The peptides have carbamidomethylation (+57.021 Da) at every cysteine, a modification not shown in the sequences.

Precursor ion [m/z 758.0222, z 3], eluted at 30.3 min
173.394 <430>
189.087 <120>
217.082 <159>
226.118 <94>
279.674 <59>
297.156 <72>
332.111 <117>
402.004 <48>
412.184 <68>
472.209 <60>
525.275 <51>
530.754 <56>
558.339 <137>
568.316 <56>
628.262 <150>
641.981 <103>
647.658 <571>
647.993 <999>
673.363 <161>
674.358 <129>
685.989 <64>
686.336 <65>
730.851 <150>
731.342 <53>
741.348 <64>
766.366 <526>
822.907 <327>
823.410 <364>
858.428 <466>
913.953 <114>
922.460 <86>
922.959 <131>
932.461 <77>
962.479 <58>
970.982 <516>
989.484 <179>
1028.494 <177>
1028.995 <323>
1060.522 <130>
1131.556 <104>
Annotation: [(558.34, "y5"), (279.67, "y5(2+)"), (673.36, "y6"), (932.46, "y8"), (989.48, "y9"), (1060.52, "y10"), (1131.56, "y11"), (730.85, "y14(2+)"), (766.37, "y15(2+)"), (822.91, "y16(2+)"), (858.43, "y17(2+)"), (922.46, "y18(2+)"), (970.98, "y19(2+)"), (647.66, "y19(3+)"), (1028.49, "y20(2+)"), (217.08, "b2"), (332.11, "b3"), (628.26, "b6"), (741.35, "b7"), (913.95, "y18-17(2+)"), (962.48, "y19-17(2+)"), (189.09, "a2"), (226.12, "PQ internal"), (297.16, "PQA internal"), (412.18, "DPQA internal"), (647.99, "y19(3+)+i"), (823.41, "y16(2+)+i"), (922.96, "y18(2+)+i"), (1029.00, "y20(2+)+i")]
Suggested sequence: SEDPQAIADDVAAGCVN[Deamidated]GTKPR
Confidence in the match: high
Modified residues: deamidation on N17
Formula: C92H150N28O37S
Precursor mass error: +0.5 ppm
Backbone bonds with an ion: 13 of 21
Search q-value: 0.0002
Neutral mass: 2271.045 Da
Order taken from the database: S1-E2, D9-V11, C15-V16, G18-R22

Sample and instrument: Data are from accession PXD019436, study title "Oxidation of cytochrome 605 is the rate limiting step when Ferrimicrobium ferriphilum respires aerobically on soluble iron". The material is from Ferrimicrobium acidiphilum DSM 19497. Sample details: run type: fraction series; strain: DSM 19497; material: cells; fraction: basic reverse phase fraction 04. Peptides were produced with trypsin as the protease. Instrument: Orbitrap Fusion (fragmentation by HCD).